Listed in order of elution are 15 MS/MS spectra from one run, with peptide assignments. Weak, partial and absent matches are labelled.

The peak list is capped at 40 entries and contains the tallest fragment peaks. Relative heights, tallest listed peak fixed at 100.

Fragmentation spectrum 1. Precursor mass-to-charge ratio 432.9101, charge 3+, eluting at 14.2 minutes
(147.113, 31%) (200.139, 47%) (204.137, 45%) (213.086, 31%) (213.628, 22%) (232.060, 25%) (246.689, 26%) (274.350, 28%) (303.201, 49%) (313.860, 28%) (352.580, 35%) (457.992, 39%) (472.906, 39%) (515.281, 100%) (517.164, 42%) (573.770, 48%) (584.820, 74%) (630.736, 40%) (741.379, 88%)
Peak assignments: 147.11 is y1 +K, 204.14 is y2 +G, 303.20 is y3 +V, 515.28 is y5 +PD, 741.38 is y7 +PE, 584.82 is y11^2, 200.14 is int AK, 213.09 is int PD
Best hit: KEVAKPEPDVGK, probability 95%

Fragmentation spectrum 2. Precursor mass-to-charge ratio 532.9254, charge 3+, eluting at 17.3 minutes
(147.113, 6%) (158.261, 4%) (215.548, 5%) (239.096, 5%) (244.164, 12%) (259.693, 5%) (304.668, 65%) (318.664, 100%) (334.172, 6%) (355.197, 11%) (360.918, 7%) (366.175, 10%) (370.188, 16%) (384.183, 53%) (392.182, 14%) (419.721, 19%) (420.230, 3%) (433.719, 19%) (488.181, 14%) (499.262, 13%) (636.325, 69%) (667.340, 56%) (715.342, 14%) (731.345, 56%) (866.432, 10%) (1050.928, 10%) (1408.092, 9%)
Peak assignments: 147.11 is y1 +K, 244.16 is y2 +P, 731.35 is y6, 366.18 is y6^2, 499.26 is b5, 636.33 is b6 +H, 318.66 is b6^2, 384.18 is b7^2 +M, 866.43 is b8 +V, 433.72 is b8^2, 355.20 is y3-17, 667.34 is y6-64, 334.17 is y6-64^2, 488.18 is int PM[Oxidation]DQ
Best hit: VRDAGHMVPM[Oxidation]DQPK, probability 90%

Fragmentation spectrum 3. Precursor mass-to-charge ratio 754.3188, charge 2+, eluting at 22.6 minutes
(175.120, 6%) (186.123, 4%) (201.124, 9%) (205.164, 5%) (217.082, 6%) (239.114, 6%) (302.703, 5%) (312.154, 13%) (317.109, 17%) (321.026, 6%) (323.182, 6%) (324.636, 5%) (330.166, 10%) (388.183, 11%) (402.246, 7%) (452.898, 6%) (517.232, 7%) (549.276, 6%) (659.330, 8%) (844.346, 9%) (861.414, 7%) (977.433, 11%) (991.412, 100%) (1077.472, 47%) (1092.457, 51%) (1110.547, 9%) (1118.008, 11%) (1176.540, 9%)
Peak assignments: 175.12 is y1 +R, 549.28 is y5, 991.41 is y9, 1092.46 is y10 +T, 317.11 is b3 +DSN, 517.23 is b5 +VT, 844.35 is b8 +PDD, 201.12 is int VT
Best hit: DSNVTPDDDVSGMR, probability 90%

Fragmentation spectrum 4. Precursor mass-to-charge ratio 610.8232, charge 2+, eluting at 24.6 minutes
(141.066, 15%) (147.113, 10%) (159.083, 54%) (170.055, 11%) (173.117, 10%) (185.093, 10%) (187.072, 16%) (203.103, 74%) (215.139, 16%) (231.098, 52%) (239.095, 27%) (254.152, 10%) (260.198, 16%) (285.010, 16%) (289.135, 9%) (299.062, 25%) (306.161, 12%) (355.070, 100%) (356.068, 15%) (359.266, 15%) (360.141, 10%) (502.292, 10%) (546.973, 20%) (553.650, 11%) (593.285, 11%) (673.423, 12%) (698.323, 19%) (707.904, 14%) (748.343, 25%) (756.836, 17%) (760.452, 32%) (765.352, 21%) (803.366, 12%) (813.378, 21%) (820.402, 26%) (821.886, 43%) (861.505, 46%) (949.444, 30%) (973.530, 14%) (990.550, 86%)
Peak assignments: no ion series assigned
Best hit: no confident match

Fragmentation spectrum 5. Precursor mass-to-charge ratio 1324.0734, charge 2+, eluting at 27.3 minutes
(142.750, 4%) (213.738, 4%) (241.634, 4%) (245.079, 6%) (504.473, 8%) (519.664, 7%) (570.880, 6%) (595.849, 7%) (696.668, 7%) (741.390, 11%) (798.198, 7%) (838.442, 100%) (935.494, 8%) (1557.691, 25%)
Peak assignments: 741.39 is y9, 838.44 is y10 +P, 1557.69 is y17
Best hit: MYQGGEAGGPAAGGM[Oxidation]DEDVPPSAGGAGPK, probability 55%

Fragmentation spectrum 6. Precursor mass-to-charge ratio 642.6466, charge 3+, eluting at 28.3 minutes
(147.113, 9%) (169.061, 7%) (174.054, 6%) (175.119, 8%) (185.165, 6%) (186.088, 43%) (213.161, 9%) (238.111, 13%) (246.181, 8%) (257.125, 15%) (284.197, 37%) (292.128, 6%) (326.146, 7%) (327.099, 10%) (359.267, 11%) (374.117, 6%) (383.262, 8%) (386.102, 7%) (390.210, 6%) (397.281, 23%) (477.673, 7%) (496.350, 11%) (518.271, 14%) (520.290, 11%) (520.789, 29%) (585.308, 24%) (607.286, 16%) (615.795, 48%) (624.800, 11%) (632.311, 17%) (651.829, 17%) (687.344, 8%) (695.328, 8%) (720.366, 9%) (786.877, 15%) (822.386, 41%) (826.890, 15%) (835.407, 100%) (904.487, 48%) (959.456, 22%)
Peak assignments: no ion series assigned
Best hit: unknown

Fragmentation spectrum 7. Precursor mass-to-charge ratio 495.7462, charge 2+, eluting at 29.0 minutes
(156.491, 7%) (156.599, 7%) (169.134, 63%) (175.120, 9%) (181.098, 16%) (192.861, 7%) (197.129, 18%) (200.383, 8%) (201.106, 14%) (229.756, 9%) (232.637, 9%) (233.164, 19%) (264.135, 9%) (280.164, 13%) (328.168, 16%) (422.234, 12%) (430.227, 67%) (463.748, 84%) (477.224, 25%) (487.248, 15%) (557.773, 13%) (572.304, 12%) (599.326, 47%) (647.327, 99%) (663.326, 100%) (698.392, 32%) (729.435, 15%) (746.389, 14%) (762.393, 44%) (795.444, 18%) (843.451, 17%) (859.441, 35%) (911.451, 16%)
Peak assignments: no ion series assigned
Best hit: unidentified

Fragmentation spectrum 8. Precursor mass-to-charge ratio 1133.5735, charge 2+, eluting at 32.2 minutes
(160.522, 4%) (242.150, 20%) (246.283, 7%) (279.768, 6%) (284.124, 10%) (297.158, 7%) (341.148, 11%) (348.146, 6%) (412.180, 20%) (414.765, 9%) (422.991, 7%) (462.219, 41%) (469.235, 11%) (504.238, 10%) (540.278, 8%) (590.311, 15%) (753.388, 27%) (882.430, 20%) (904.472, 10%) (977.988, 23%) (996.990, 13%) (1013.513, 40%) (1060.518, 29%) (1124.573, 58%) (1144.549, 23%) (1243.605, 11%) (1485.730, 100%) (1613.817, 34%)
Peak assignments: 462.22 is y4, 590.31 is y5 +K, 753.39 is y6 +Y, 882.43 is y7 +E, 1144.55 is y9 +YV, 1485.73 is y12 +PMI, 1613.82 is y13 +K, 242.15 is b2 +IQ, 1060.52 is b19^2, 1124.57 is parent-18^2, 284.12 is int PAD, 297.16 is int AGPA, 341.15 is int GPAD
Best hit: IQAGPADKPMIYVEYKGEEK, probability 90%

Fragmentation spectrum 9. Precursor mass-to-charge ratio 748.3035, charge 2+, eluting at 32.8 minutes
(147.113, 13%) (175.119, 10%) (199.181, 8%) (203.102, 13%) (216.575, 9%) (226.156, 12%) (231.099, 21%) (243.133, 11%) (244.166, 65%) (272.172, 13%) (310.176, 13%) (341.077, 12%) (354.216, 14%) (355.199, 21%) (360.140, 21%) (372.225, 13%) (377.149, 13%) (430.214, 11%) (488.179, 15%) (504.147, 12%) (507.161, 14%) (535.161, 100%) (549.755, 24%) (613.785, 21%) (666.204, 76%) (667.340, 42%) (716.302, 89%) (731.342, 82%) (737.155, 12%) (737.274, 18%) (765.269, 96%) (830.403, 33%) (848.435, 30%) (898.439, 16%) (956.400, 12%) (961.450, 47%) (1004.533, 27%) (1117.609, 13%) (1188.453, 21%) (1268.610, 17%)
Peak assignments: no ion series assigned
Best hit: none found

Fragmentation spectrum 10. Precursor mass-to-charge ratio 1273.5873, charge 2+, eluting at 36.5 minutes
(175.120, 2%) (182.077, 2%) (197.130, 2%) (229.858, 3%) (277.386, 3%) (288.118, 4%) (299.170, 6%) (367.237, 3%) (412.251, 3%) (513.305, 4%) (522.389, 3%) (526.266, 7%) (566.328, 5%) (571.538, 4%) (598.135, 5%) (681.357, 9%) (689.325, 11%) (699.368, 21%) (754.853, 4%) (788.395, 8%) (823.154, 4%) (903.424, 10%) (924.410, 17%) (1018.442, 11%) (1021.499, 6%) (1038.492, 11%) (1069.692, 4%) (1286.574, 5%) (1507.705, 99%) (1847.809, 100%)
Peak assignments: 175.12 is y1 +R, 526.27 is y4 +TSY, 689.33 is y5 +Y, 788.40 is y6 +V, 903.42 is y7 +D, 1018.44 is y8 +D, 1847.81 is y15, 924.41 is y15^2, 412.25 is b5, 513.31 is b6 +T, 699.37 is b8 +AD, 566.33 is b7-18, 681.36 is b8-18, 1021.50 is b11-18, 288.12 is int TAD, 299.17 is int GLGA
Best hit: LGLGATADPNEPTQYDDVYTSYR, probability 90%
Organism: Arabidopsis thaliana

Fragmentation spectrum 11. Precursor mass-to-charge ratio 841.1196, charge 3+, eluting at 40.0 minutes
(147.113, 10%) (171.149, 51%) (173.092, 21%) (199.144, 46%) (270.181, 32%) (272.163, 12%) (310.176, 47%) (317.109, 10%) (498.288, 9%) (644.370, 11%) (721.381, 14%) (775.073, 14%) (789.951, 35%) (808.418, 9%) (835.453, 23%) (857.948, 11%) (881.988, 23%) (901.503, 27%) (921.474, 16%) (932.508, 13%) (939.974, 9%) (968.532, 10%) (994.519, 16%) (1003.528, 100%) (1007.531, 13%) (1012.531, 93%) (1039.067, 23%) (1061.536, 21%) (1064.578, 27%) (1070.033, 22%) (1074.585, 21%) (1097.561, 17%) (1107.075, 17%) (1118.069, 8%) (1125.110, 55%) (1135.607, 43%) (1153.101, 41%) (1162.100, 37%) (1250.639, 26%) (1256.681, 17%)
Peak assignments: 644.37 is b6, 808.42 is b16^2, 857.95 is b17^2 +V, 835.45 is parent-17^3
Best hit: TVLSRSISDLGAVNDSVYAIRER, probability 30%

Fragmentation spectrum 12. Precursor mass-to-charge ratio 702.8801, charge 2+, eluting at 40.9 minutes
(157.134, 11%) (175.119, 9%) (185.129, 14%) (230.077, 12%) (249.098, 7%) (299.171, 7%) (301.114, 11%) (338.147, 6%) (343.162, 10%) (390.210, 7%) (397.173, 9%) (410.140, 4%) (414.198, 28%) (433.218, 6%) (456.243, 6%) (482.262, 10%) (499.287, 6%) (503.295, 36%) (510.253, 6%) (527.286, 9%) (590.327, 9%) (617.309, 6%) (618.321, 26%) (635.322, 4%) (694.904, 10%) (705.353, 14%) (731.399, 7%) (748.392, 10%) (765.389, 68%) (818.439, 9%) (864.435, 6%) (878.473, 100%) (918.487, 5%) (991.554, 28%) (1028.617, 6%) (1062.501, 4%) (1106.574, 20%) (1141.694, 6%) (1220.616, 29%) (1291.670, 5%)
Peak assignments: no ion series assigned
Best hit: no reliable match

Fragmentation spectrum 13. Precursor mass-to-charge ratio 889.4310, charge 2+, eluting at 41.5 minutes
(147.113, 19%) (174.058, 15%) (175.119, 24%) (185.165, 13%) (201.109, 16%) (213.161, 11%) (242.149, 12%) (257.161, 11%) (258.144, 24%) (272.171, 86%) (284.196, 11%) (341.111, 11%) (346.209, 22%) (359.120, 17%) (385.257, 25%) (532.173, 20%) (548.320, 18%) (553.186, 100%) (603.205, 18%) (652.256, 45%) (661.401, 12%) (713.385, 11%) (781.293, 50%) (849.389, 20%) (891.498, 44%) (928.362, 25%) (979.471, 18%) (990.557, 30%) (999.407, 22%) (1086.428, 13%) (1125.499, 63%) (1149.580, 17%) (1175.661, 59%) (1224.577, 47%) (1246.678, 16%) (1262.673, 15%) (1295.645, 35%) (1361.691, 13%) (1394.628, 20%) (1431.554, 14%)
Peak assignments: 175.12 is y1 +R, 272.17 is y2 +P, 385.26 is y3 +I, 548.32 is y4 +Y, 661.40 is y5 +L, 891.50 is y7 +TE, 990.56 is y8 +V, 1175.66 is y10 +GQ, 1246.68 is y11 +A, 1361.69 is y12 +D, 174.06 is b1 +[Acetyl]-M, 532.17 is b4 +END, 603.21 is b5 +A, 341.11 is int END-18, 359.12 is int END
Best hit: [Acetyl]-MENDAGQVTELYIPR, probability 99%
Organism: Arabidopsis thaliana

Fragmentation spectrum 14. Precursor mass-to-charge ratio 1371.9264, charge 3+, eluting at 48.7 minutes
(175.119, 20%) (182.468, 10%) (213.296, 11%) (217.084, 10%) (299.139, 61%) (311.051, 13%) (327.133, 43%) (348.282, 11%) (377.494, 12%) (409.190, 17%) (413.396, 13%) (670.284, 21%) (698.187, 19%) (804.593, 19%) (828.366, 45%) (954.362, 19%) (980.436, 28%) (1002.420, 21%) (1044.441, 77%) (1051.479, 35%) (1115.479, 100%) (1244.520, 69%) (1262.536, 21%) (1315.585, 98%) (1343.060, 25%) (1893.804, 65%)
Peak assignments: no ion series assigned
Best hit: no confident match

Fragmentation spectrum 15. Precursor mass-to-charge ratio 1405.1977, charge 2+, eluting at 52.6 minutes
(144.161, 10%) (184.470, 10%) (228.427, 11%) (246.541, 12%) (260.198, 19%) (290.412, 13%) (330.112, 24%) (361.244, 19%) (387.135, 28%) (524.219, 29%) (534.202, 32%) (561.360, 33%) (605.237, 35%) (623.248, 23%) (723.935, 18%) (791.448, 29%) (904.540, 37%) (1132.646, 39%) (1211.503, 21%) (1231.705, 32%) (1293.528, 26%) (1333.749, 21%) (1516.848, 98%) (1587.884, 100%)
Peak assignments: 260.20 is y2 +LK, 361.24 is y3 +T, 561.36 is y5 +SL, 791.45 is y7 +TE, 904.54 is y8 +L, 1132.65 is y10 +EV, 1231.71 is y11 +V, 1516.85 is y14 +GEV, 1587.88 is y15 +A, 623.25 is b6, 1293.53 is b13, 330.11 is b3-18, 387.14 is b4-18, 534.20 is b5-18, 605.24 is b6-18
Best hit: EAM[Oxidation]GFALDNADAAGEVVEVLTESLTLK, probability 90%

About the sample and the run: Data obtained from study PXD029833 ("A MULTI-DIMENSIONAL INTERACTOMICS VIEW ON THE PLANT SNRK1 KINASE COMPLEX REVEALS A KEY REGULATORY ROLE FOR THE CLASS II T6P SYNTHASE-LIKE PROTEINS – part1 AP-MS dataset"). Species sampled: Arabidopsis thaliana. GSrhino tag affinity purification on IgG magnetic beads from total protein extracts (some with DSP cross-linking or digitonin, or TAP), on-bead or in-solution Trypsin/Lys-C digestion, label-free LC-MS/MS on LTQ Orbitrap Velos or Q Exactive. Digested with trypsin.